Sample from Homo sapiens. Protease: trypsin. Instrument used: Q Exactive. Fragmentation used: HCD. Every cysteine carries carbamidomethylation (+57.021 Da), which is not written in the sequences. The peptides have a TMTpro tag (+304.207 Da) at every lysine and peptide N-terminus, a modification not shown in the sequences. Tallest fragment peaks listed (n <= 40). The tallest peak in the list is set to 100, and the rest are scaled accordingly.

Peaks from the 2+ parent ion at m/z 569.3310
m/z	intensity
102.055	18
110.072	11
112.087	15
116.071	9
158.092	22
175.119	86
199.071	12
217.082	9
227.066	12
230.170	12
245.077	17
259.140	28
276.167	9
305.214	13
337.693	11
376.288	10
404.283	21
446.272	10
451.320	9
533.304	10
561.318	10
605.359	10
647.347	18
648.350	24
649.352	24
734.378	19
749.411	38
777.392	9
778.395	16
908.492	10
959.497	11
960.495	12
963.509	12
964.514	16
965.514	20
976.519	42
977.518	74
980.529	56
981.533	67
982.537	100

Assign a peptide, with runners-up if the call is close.
VSNSGITR
Certainty: confident

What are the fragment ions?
{"175.12": "y1", "276.17": "y2", "446.27": "y4", "533.30": "y5", "647.35": "y6", "734.38": "y7", "404.28": "b1", "605.36": "b3", "749.41": "b5", "158.09": "y1-NH3", "259.14": "y2-NH3", "376.29": "a1", "112.09": "imm R-NH3", "305.21": "whole tag"}

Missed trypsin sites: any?
None.

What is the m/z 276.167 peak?
That's y2 at m/z 276.167, in other words the last 2 residues (TR), charge 1+.